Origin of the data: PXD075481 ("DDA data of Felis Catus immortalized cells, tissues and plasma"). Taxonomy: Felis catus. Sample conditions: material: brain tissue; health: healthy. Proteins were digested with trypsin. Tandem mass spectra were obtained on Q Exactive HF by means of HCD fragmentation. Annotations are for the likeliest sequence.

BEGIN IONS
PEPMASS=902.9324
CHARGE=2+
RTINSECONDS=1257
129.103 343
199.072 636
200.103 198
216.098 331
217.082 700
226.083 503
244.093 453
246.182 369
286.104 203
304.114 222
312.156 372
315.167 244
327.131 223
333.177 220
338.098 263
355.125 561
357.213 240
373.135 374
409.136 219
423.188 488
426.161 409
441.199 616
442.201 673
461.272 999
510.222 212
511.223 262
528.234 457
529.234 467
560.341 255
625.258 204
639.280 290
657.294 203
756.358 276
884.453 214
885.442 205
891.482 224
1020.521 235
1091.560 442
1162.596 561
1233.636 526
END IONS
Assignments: y3 (333.177) | y4 (461.272) | y5 (560.341) | y8 (891.482) | y9 (1020.521) | y10 (1091.560) | y11 (1162.596) | y12 (1233.636) | b2 (244.093) | b3 (373.135) | y1-H2O (129.103) | y3-H2O (315.167) | b2-H2O (226.083) | b3-H2O (355.125) | b4-H2O (426.161) | b6-H2O (625.258) | a2 (216.098) | internal AQ (200.103) | internal EVK (357.213)
Sequence: ENEAQAAAETTEVKEGK
Confidence: confident, 99%
Mods: none; Elemental formula: C73H121N21O32; Mass error: +0.9 ppm; Share of listed intensity explained: 49%; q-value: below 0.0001; From protein: Brain abundant membrane attached signal protein 1 (BASP1, A0ABI7YMM6); Precursor neutral mass: 1803.850 Da; Residues whose order the peaks leave open: E1-N2, A4-Q5, T10-E12, E15-K17